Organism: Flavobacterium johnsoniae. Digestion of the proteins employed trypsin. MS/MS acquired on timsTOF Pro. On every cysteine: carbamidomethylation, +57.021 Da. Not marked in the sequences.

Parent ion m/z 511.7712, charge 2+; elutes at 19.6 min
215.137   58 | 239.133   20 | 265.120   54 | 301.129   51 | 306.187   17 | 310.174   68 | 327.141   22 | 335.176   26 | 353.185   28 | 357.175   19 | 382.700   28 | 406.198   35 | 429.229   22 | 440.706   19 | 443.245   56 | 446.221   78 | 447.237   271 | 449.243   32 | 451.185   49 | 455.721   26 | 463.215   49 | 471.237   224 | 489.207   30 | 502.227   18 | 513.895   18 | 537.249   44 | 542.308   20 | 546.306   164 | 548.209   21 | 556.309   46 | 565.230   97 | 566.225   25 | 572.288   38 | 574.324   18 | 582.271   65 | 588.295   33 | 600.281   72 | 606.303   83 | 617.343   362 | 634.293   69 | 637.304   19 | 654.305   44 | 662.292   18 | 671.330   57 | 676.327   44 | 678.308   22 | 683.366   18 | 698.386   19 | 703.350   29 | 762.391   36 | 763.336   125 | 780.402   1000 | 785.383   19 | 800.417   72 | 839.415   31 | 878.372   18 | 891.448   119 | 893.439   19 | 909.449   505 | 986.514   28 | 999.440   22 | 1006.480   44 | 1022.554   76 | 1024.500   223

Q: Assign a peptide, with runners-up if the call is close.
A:
1. LEYAVHYK, probability 99%

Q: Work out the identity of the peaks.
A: 215.137 a2; 301.129 int HY; 310.174 y2; 406.198 b3; 429.229 y3-H2O; 446.221 y7-H2O^2+; 447.237 y3; 471.237 int YAVH; 546.306 y4; 617.343 y5; 780.402 y6; 891.448 y7-H2O; 909.449 y7

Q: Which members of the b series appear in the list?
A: b3.

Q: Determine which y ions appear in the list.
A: y2, y3, y4, y5, y6 and y7.

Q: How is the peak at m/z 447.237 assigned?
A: The peak at m/z 447.237 is the ion y3, which here means the last 3 residues (HYK), charge 1+.

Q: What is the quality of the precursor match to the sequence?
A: Error in ppm: +4.5 (calculated m/z 511.7689).